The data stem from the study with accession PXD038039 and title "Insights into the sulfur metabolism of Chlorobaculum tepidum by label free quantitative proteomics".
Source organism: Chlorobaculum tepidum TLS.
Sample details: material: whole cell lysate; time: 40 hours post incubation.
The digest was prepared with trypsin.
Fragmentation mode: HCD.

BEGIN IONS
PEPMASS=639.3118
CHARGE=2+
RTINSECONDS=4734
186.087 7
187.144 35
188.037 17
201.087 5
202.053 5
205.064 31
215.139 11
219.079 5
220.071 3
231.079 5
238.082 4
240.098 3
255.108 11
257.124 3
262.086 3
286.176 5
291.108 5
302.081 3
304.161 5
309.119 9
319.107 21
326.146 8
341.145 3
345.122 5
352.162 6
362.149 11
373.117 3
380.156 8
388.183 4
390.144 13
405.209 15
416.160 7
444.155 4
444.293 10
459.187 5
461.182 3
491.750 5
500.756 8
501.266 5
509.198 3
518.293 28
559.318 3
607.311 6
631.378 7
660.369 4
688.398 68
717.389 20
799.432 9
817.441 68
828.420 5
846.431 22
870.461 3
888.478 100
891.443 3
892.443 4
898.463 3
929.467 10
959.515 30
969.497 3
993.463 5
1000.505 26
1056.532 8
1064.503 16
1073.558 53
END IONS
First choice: GM(+15.99)NAAEGILTER (prob. 99%)
Molecular formula: C51H88N16O20S; Cleavages seen: 9 of 11; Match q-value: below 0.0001; Precursor neutral mass: 1276.609 Da; Order taken from the database: G1-M2, E11-R12
Ions assigned: 304.161 -> y2, 405.209 -> y3, 518.293 -> y4, 631.378 -> y5, 688.398 -> y6, 817.441 -> y7, 888.478 -> y8, 959.515 -> y9, 1073.558 -> y10, 205.064 -> b2, 319.107 -> b3, 390.144 -> b4, 461.182 -> b5, 388.183 -> y3-NH3, 501.266 -> y4-NH3, 799.432 -> y7-H2O, 870.461 -> y8-H2O, 1056.532 -> y10-NH3, 255.108 -> b3-CH4SO, 302.081 -> b3-NH3, 326.146 -> b4-CH4SO, 373.117 -> b4-NH3, 444.155 -> b5-NH3, 291.108 -> a3, 362.149 -> a4, 607.311 -> precursor-CH4SO++, 186.087 -> int(NA), 201.087 -> int(AE), 257.124 -> int(NAA), 262.086 -> int(M(+15.99)N)
Apparently also in the isolation window: TIAM(+15.99)EGTDGLVR/2 at m/z 639.82, with 215.139 -> b2, 286.176 -> b3, 444.293 -> y4, 559.318 -> y5, 660.369 -> y6, 717.389 -> y7, 846.431 -> y8, 993.463 -> y9, 1064.503 -> y10